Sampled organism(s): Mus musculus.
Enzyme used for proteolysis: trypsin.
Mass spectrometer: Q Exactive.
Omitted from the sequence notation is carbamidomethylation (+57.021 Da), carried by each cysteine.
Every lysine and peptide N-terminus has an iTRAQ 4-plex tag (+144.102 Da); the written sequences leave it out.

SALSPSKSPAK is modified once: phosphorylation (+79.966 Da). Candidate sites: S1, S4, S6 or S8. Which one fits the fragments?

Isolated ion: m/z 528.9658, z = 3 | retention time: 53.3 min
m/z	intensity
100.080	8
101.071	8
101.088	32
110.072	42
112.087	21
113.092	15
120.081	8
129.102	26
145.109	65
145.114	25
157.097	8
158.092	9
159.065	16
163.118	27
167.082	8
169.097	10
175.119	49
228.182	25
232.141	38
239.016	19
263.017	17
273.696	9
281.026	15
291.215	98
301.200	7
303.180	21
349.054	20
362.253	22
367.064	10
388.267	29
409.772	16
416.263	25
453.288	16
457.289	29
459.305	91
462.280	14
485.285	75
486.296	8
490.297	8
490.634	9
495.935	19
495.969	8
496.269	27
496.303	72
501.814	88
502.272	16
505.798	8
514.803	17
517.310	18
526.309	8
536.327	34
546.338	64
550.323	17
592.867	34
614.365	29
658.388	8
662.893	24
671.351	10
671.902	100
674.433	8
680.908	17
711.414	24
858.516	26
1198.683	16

A modification at S4 accounts for y6^2+ at 453.288 and y7^2+ at 501.814, whereas one at S6 does not. A fit to b1 at 232.141, b2 at 303.180 and b3 at 416.263 is obtained with S4 and not with S1. Localization to S4 is in line with y6^2+ at 453.288, y7^2+ at 501.814 and y4 at 546.338; localization to S8 is not. The modification is on S4: SALS[Phospho]PSKSPAK.

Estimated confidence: 0.90
Matched peaks: y1 (291.215) | y2 (362.253) | y3 (459.305) | y4 (546.338) | y5^2+ (409.772) | y6^2+ (453.288) | y7^2+ (501.814) | b1 (232.141) | b2 (303.180) | b3 (416.263) | y8-H3PO4^2+ (536.327) | y9-H3PO4^2+ (592.867) | b4-H3PO4 (485.285) | b8-H3PO4^2+ (514.803) | a3 (388.267) | precursor-H3PO4^3+ (496.303) | int(PA) (169.097) | int(PSK) (457.289) | tag ion (145.109)